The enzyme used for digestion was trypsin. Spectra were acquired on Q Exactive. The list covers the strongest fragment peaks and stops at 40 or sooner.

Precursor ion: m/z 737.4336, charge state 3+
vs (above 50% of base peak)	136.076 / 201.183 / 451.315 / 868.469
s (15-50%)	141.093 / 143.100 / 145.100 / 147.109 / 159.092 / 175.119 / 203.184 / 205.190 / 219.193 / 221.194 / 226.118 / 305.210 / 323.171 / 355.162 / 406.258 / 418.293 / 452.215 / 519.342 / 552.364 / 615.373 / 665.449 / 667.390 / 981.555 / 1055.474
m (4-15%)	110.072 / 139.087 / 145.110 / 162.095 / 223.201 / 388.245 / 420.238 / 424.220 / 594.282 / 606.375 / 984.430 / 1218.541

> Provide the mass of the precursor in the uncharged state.
By the relation M = (m/z − 1.00728) × 3, M is 2209.279 Da.

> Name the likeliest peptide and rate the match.
[+304.2054]-TISFDIPPQEILTK[+304.2054] - 99%

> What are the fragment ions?
868.469: b5, 451.315: y1, 452.215: int. PPQE, 981.555: b6, 552.364: y2, 615.373: y8^2+, 665.449: y3, 305.210: cleaved tag, 323.171: int. PPQ, 355.162: int. PQE, 406.258: b1, 519.342: b2, 606.375: b3

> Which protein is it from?
Stomatin (STOM, P27105), residues 98 to 111.

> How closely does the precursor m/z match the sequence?
Against the calculated m/z of 737.4346, the error is -1.3 ppm.

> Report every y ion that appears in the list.
y1, y2, y3 and y8.

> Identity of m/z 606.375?
The ion at m/z 606.375 is b3, corresponding to the first 3 residues (TIS), charge 1+.